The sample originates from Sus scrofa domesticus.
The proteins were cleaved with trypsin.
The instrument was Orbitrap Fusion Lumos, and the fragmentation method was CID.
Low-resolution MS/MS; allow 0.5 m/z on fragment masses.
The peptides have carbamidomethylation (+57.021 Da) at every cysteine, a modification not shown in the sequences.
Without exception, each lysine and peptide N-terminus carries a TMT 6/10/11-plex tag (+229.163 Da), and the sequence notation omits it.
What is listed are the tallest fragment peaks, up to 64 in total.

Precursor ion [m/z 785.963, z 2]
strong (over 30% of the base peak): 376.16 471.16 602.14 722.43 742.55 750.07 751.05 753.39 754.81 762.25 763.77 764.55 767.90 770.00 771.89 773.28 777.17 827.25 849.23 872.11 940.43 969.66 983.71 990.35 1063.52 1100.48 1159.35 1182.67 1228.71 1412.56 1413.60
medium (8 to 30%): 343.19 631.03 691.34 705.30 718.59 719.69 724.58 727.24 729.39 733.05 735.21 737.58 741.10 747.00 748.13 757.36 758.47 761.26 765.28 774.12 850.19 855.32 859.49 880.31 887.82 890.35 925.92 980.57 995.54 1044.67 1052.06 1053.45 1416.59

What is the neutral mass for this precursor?
1569.911 Da, where the mass equals 2 times (m/z − 1.00728).

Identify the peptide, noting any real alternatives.
IQMPQLLETLR
How sure: near certain

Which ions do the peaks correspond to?
343.19 (b1); 471.16 (b2); 602.14 (b3); 631.03 (y5); 727.24 (y6-NH3); 777.17 (p-H2O^2); 827.25 (b5); 855.32 (y7-NH3); 872.11 (y7); 940.43 (b6); 969.66 (y8); 1053.45 (b7); 1100.48 (y9); 1182.67 (b8); 1228.71 (y10)

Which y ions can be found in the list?
y5, y7, y8, y9 and y10.

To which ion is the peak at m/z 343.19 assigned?
m/z 343.19 is b1: the first residue (I), charge 1+.